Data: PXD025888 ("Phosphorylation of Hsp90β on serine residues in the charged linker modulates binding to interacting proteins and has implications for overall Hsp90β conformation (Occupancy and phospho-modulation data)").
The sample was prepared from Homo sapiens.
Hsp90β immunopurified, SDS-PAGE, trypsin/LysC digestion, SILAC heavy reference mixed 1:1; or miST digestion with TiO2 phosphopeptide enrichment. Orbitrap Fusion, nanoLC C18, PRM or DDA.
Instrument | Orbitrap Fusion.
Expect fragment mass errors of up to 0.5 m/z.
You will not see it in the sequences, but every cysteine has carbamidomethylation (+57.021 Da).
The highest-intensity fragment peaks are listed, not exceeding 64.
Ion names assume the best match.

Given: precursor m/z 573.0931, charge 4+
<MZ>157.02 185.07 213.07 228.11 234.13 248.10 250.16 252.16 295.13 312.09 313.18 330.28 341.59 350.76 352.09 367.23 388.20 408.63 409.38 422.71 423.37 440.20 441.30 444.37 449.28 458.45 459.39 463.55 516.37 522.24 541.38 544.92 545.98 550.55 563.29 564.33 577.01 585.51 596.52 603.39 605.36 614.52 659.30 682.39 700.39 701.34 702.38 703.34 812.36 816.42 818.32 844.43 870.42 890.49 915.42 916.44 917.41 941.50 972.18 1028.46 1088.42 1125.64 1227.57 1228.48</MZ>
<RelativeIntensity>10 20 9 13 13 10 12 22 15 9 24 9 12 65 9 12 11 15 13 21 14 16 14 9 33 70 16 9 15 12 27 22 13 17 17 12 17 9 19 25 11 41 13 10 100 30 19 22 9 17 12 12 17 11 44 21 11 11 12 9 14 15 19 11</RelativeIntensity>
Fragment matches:
y2-H2O	234.13
b2	250.16
y2	252.16
y6(2+)	350.76
y3	388.20
b4	444.37
y4	516.37
y11(2+) or b17(3+)	563.29
y5	603.39
y6-H2O or y14-H2O(2+)	682.39
y6	700.39
y6+i	701.34
y16(2+)	816.42
b17(2+)	844.43
y8	870.42
b8-H2O	890.49
y9	941.50
y19(2+)	972.18
y10	1028.46
y11	1125.64
Assignment: LK[+8.0142]PPTLIHGQAPSAGLPSQK[+8.0142]PK[+8.0142]
Certainty: 99%
Modified residues: a heavy SILAC label on K2, a heavy SILAC label on K20 and a heavy SILAC label on K22
Matched intensity: 36%
Backbone bonds with an ion: 13 of 21
Source protein: Ran-binding protein 3 (RANBP3, Q9H6Z4)
Residues the ladder does not order: L1-K2, T5-L6, I7-A11, G15-L16, P21-K22